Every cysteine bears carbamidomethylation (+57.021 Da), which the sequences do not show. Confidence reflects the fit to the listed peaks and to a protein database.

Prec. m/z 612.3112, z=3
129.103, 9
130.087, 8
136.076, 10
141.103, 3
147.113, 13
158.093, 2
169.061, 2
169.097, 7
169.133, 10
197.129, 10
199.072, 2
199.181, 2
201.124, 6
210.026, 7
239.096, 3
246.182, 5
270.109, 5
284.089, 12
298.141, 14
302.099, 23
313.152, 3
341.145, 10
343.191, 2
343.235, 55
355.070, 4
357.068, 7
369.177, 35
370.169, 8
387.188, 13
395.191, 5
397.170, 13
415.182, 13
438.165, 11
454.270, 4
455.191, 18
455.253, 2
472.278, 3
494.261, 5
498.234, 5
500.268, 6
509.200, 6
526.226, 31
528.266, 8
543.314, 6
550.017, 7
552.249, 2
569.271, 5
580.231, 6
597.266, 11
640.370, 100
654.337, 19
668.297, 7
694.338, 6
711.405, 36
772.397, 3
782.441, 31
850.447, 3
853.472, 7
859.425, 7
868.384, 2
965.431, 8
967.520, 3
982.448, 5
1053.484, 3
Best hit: EGDILPN(+0.98)GANAAAPAEPVK [0.90]
Modifications: deamidation on N7 | Explained intensity: 81% | Backbone bonds with an ion: 13 of 18 | Precursor neutral mass: 1833.912 Da
Annotation: y6 at 640.370; y3 at 343.235; y7 at 711.405; internal-APAE at 369.177; internal-PN(+0.98)GANA at 526.226; y8 at 782.441; b3 at 302.099; y14(2+) at 654.337; internal-PN(+0.98)GAN at 455.191; internal-PAE at 298.141; y1 at 147.113; b4 at 415.182; b4-H2O at 397.170; a4 at 387.188; b3-H2O at 284.089; internal-PN(+0.98)GA at 341.145; internal-PV at 197.129; internal-PV-CO at 169.133; y1-H2O at 129.103; b5 at 528.266; y1-NH3 at 130.087; b10-NH3 at 965.431; y9 at 853.472; internal-AP at 169.097; a5 at 500.268; y5 at 543.314; internal-PAEP at 395.191; internal-PAEPV at 494.261; b10 at 982.448; internal-PN(+0.98)G at 270.109; y2 at 246.182; y4-H2O at 454.270; y4 at 472.278; b11 at 1053.484; internal-AP-CO at 141.103; y10 at 967.520; b2-H2O at 169.061; y4-NH3 at 455.253

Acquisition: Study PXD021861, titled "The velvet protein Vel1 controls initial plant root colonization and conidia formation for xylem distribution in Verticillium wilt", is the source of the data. Origin (species): Verticillium dahliae JR2. Proteins were subjected to digestion with trypsin. MS used: Q Exactive HF. Processing: isotope clusters collapsed and converted to charge 1; other peaks left as measured.